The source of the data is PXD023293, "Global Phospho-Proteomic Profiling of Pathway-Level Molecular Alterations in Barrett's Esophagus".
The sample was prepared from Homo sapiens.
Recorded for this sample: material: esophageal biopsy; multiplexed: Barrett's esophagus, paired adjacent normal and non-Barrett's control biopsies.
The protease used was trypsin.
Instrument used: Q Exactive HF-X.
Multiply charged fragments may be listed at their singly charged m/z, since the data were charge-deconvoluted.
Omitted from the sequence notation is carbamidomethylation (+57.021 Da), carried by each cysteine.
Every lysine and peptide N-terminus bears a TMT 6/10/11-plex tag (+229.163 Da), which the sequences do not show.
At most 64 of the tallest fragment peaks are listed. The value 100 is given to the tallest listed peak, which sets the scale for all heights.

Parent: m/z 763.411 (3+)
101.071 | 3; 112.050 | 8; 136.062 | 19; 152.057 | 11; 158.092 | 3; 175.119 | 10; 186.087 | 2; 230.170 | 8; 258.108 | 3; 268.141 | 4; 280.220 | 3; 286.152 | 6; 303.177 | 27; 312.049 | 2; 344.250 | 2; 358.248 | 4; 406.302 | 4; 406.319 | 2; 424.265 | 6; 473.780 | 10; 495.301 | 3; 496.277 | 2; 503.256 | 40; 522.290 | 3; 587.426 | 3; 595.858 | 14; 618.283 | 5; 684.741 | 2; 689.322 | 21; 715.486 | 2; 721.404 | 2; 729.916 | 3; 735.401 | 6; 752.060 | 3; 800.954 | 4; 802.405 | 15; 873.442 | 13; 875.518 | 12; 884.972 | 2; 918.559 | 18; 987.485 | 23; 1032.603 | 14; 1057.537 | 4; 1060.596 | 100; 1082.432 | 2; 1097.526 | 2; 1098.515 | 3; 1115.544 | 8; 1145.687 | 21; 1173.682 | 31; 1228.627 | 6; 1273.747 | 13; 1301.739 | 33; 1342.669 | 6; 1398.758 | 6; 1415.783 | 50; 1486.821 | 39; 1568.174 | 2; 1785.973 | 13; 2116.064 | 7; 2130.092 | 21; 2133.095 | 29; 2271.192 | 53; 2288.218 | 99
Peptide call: KQCANLQNAIADAEQR
Est. probability: 0.99
Molecular formula: C89[13C]8H164N28[15N]2O31S | Bonds covered: 14 of 15 | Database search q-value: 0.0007 | Protein: Keratin, type II cytoskeletal 5 (KRT5, P13647) | Protein positions: 405-420 | Protein's organism: Homo sapiens | Observed mass: 2287.211 Da
Assignments: {"101.071": "imm. Q", "158.092": "y1-NH3", "175.119": "y1", "186.087": "internal AN", "230.170": "intact tag", "258.108": "internal EQ", "286.152": "y2-NH3", "303.177": "y2", "358.248": "b2(2+)", "473.780": "b4(2+)", "503.256": "y4", "522.290": "b5-NH3(2+)", "587.426": "b1", "618.283": "y5", "689.322": "y6", "715.486": "b2", "735.401": "b9-NH3(2+)", "802.405": "y7", "873.442": "y8", "875.518": "b3", "884.972": "b12-NH3(2+)", "987.485": "y9", "1032.603": "a5", "1060.596": "b5", "1097.526": "y10-H2O", "1098.515": "y10-NH3", "1115.544": "y10", "1145.687": "a6", "1173.682": "b6", "1228.627": "y11", "1273.747": "a7", "1301.739": "b7", "1342.669": "y12", "1398.758": "b8-NH3", "1415.783": "b8", "1486.821": "b9", "1785.973": "b12", "2288.218": "parent"}